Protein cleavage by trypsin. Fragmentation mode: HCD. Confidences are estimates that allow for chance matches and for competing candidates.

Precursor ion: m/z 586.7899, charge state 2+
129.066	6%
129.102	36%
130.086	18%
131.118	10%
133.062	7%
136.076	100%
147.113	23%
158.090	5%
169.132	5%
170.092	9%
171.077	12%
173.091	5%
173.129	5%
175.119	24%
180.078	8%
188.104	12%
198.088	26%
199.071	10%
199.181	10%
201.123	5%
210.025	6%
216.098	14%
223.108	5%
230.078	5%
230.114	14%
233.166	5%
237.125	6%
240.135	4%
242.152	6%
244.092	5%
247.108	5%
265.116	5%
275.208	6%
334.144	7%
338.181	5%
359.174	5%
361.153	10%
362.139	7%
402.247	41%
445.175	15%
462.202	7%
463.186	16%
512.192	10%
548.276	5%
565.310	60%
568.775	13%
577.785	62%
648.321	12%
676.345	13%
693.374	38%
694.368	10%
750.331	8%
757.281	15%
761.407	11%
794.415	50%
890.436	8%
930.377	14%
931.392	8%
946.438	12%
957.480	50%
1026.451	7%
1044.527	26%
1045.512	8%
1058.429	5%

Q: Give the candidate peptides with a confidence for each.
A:
1. QSYTQYGGLR (almost certain, 99%)

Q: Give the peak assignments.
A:
136.08 → Y immonium
158.09 → y1-17
175.12 → y1
188.10 → a2
198.09 → b2-18
199.07 → b2-17
216.10 → b2
230.11 → internal-TQ
361.15 → b3-18
362.14 → b3-17
402.25 → y4
462.20 → b4-18
463.19 → b4-17
548.28 → y5-17
565.31 → y5
577.79 → p-18^2
676.35 → y6-17
693.37 → y6
794.42 → y7
957.48 → y8
1044.53 → y9

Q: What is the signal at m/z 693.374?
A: The annotation at m/z 693.374 is y6, which stands for the last 6 residues (QYGGLR), charge 1+.

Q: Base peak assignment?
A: Identity of m/z 136.076: Y immonium - the immonium ion of tyrosine.

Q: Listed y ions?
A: y1, y4, y5, y6, y7, y8 and y9.